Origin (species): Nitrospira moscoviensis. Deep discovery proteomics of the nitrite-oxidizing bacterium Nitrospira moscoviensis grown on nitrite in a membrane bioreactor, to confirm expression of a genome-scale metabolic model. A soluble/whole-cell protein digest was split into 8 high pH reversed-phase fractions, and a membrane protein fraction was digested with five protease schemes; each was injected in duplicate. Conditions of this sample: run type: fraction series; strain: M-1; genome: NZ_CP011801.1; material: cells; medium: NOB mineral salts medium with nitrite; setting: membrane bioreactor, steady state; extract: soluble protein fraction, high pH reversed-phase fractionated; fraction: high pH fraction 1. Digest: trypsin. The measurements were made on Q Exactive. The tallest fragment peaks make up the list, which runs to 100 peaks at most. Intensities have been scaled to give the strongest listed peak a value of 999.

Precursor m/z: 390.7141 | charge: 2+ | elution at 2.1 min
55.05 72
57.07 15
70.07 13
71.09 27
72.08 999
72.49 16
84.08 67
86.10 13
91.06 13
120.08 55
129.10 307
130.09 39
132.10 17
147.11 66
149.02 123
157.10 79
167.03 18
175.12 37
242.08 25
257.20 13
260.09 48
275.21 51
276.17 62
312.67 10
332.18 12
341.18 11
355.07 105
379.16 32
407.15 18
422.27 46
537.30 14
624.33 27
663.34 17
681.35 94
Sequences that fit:
#1 VGSDFKK - 99%
Modifications: none; Formula: C35H57N9O11; Mass error: -5.3 ppm; Explained intensity: 80%; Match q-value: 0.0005; Organism: Nitrospira moscoviensis; Measured neutral mass: 779.414 Da
Marked peaks:
ion	m/z
imm. V	72.08
imm. K-NH3	84.08
imm. F	120.08
a2	129.10
y1-NH3	130.09
y1	147.11
b2	157.10
int(GSD-H2O)	242.08
y2-H2O	257.20
int(GSD)	260.09
y2	275.21
int(FK)	276.17
y5 2+	312.67
y6-H2O 2+	332.18
y6 2+	341.18
int(GSDF)	407.15
y3	422.27
y4	537.30
y5	624.33
y6-H2O	663.34
y6	681.35